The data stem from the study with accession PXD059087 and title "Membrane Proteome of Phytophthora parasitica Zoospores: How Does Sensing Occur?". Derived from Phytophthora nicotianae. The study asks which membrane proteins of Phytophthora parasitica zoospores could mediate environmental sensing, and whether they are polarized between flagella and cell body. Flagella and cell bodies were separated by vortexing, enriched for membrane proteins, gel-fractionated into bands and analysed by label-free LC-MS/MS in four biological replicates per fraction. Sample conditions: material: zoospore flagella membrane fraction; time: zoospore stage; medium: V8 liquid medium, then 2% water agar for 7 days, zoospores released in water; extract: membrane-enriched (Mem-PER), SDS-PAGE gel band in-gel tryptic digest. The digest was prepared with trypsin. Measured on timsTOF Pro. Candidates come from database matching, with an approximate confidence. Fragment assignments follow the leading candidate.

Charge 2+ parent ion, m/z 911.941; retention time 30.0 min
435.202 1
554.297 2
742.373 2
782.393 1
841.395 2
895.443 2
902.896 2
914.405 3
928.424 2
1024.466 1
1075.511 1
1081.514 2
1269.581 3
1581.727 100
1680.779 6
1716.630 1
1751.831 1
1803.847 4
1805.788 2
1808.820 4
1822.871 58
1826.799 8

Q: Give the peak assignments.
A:
1581.73,y15
1822.87,parent
1680.78,y16
1269.58,y11
554.30,b7
742.37,b9
1081.51,y9
928.42,b11
895.44,y7
1751.83,y17
1024.47,y8
435.20,y3
1075.51,b12

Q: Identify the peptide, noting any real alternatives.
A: {"AAVPSGASTGEFEALEMR": 0.99}

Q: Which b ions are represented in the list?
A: b7, b9, b11 and b12.

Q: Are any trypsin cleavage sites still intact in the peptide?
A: None were missed.

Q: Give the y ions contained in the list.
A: y3, y7, y8, y9, y11, y15, y16 and y17.